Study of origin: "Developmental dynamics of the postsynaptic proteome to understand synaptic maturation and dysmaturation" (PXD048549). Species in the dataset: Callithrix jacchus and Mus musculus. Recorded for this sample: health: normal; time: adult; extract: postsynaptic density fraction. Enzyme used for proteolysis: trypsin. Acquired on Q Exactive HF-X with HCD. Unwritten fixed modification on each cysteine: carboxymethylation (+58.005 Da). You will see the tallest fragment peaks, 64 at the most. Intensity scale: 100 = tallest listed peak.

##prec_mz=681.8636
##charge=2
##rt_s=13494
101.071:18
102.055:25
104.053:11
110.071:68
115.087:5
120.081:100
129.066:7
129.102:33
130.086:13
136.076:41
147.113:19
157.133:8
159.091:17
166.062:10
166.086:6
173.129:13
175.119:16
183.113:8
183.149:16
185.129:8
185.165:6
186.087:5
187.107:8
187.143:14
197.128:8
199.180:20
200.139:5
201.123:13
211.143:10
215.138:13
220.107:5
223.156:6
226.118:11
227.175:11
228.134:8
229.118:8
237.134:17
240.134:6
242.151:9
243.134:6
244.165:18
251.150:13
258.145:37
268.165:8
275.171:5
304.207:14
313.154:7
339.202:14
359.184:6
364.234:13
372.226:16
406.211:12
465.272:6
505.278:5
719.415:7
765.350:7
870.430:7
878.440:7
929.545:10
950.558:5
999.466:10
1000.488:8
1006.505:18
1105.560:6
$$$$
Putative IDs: {"SGIVGALMEVMQK": 0.99}
Modified residues: none
Precursor mass error: +5.8 ppm
Matched intensity: 26%
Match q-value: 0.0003
Peptide ends: one end was not made by the enzyme
Order not shown by the fragments: S1-I3, G5-A6, L7-E9
Labelled peaks: 101.071: imm Q, 102.055: imm E, 104.053: imm M, 129.102: y1-H2O, 130.086: y1-NH3, 147.113: y1, 240.134: b3-H2O, 258.145: b3, 275.171: y2, 339.202: b4-H2O, 406.211: y3, 505.278: y4, 878.440: y7, 1006.505: y9, 1105.560: y10